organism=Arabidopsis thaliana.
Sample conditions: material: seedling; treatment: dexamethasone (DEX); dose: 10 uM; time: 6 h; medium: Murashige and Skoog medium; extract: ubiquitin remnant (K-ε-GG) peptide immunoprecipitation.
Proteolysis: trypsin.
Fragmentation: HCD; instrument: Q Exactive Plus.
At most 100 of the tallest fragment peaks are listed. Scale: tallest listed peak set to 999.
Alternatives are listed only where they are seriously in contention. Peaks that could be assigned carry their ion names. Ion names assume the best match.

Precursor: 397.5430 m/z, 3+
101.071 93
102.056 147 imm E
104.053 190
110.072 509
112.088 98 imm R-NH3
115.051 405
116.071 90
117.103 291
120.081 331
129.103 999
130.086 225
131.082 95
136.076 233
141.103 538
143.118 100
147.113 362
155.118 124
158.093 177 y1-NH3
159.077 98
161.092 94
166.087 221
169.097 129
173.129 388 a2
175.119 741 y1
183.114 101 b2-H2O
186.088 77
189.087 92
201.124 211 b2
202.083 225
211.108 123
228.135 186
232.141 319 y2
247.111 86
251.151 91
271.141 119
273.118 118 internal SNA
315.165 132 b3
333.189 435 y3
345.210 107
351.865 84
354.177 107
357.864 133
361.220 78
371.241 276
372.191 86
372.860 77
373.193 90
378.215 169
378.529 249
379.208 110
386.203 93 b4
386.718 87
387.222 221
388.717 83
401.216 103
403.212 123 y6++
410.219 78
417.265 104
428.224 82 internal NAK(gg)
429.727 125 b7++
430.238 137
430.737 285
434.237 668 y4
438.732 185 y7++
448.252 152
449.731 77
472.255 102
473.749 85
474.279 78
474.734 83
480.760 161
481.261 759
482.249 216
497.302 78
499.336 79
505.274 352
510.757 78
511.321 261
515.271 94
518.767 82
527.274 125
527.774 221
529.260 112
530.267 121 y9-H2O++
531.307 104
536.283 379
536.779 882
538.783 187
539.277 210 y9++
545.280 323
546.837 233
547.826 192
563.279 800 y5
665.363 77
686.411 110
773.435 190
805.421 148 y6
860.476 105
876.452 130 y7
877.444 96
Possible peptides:
#1 LSNAK(gg)ETTGR 99%
PTMs: a diglycine remnant of ubiquitin on K5; Molecular formula: C47H83N17O19; Monoisotopic mass: 1189.6051 Da; Precursor error: +1.7 ppm; Share of listed intensity explained: 27%; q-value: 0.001; Neutral mass: 1189.607 Da; Order not shown by the fragments: none